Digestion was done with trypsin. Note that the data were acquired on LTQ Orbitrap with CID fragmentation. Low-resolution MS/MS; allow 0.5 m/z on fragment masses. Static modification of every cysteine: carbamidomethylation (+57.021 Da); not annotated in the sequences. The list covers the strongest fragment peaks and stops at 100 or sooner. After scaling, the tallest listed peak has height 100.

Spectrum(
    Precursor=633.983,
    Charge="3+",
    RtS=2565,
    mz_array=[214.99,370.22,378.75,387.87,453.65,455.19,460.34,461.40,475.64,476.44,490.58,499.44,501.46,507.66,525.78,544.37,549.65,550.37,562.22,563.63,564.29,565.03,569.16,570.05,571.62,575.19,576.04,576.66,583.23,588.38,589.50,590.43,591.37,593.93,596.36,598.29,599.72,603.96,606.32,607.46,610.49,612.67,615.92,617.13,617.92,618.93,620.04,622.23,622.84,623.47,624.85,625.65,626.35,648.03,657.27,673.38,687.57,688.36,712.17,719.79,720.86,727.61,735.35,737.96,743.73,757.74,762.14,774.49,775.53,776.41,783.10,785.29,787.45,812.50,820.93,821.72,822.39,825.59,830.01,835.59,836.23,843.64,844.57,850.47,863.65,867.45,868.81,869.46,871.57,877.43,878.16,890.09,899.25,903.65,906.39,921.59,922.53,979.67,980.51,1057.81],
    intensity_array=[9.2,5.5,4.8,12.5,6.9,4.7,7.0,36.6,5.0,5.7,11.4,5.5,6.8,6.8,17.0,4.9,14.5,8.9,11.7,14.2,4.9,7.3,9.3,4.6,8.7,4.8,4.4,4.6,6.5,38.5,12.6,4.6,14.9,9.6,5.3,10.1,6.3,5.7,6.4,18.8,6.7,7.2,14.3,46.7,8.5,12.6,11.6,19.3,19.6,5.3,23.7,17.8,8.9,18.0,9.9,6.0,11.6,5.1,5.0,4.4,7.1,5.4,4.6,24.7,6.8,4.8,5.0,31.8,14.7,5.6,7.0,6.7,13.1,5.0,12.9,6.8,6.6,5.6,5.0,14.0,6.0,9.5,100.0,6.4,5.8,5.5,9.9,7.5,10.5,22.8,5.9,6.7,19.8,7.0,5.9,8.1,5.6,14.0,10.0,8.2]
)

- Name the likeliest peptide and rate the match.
  1. LKQDYSDEFSVQEALK (99%)

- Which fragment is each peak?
  460.34 y4, 588.38 y5, 687.57 y6, 774.49 y7, 387.87 y7(2+), 921.59 y8, 461.40 y8(2+), 525.78 y9(2+), 830.01 y14(2+), 370.22 b3, 735.35 b6, 850.47 b7, 979.67 b8, 490.58 b8(2+), 607.46 b10(2+), 657.27 b11(2+), 877.43 b15(2+), 820.93 b14(2+) or y14-18(2+), 589.50 y5 iso1, 775.53 y7 iso1, 922.53 y8 iso1, 980.51 b8 iso1

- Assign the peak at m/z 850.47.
  What appears at m/z 850.47 is b7, namely the first 7 residues (LKQDYSD), charge 1+.